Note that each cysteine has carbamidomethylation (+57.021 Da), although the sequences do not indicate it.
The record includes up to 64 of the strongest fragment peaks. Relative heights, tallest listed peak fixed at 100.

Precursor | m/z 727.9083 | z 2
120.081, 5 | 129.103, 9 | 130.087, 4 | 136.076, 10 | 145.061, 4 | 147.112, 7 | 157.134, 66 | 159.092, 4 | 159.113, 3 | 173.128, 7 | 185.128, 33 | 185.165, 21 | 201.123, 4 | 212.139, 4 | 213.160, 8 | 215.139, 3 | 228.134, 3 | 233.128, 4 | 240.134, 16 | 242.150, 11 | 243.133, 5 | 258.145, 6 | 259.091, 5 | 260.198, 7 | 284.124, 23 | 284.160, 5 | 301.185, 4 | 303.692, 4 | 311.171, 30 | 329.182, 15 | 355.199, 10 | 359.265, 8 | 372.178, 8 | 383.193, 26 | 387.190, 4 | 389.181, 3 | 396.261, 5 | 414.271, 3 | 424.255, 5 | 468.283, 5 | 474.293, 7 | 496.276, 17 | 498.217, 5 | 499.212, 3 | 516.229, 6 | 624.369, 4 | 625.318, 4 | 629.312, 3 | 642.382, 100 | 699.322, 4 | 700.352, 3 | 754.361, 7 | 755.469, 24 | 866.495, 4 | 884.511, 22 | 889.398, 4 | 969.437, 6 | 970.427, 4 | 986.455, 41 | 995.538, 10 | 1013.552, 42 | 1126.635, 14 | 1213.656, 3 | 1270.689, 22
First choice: AIGSIEEIPADVLK [99%]
Formula: C65H111N15O22
Calculated monoisotopic mass: 1453.8028 Da
Bond coverage: 11 of 13
Taxon: Streptococcus mutans
Measured neutral mass: 1453.802 Da
Stretches of unproven order: A1-I2, P9-A10
Peak labels: 129.10 is y1-H2O, 130.09 is y1-NH3, 145.06 is int. GS, 147.11 is y1, 157.13 is a2, 173.13 is int. SI-CO, 185.13 is b2, 185.17 is int. VL-CO, 201.12 is int. SI, 213.16 is int. VL, 215.14 is int. IE-CO, 240.13 is int. IGS-H2O, 242.15 is b3, 243.13 is int. IE, 258.15 is int. IGS, 259.09 is int. EE, 260.20 is y2, 284.12 is int. PAD, 301.19 is a4, 311.17 is b4-H2O, 329.18 is b4, 359.27 is y3, 372.18 is int. IEE, 383.19 is int. PADV, 387.19 is int. GSIE, 424.26 is b5-H2O, 474.29 is y4, 496.28 is int. PADVL, 624.37 is y6-H2O, 642.38 is y6, 700.35 is b7, 755.47 is y7, 866.50 is y8-H2O, 884.51 is y8, 995.54 is y9-H2O, 1013.55 is y9, 1126.64 is y10, 1270.69 is y12

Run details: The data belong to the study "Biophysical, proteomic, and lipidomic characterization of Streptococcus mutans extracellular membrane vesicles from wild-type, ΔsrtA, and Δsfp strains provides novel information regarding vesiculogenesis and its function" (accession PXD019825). The sample derives from Streptococcus mutans serotype C. Sample conditions: material: cytoplasmic membrane; medium: Terleckyj defined medium; genotype: wild type. Digest: trypsin. Measurements were performed with Q Exactive HF as the instrument.